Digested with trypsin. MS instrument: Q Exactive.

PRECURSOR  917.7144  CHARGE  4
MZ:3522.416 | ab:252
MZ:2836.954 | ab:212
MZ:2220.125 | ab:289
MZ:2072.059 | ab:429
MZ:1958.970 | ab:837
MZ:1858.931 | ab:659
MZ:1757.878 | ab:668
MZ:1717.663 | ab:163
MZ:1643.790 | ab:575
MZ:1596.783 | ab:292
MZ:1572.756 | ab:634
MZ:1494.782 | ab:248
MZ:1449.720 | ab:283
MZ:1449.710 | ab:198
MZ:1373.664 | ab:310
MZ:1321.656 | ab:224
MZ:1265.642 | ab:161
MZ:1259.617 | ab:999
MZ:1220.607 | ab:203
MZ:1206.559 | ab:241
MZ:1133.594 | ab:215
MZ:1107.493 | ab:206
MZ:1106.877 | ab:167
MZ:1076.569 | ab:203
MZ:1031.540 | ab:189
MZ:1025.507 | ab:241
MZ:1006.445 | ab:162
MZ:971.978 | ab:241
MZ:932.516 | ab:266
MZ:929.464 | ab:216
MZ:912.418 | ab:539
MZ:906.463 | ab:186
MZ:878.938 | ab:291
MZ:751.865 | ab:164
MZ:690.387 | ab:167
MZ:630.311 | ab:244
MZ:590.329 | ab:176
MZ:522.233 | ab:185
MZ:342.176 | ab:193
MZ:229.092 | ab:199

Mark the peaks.
522.233	y4+
912.418	y7+ +NYI
1025.507	y8+ +I
1259.617	y10+ +PH
630.311	y10++
1373.664	y11+ +N
1572.756	y13+ +AQ
1643.790	y14+ +A
878.938	y15++ +L
929.464	y16++ +T
1958.970	y17+ +T
2072.059	y18+ +I
690.387	b6+
932.516	b8+ +EI
1076.569	b10+ +GS
1133.594	b11+ +G
1321.656	b13+ +MG
1449.720	b14+ +Q
1596.783	b15+ +F
590.329	int(PIHIE)

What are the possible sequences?
1. TQPIHIEIGSGMGQFITTLAAQNPHINYISMER, probability 99%

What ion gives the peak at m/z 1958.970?
m/z 1958.970 corresponds to y17+, i.e. the last 17 residues (TTLAAQNPHINYISMER), charge 1+.

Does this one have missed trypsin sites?
No missed sites.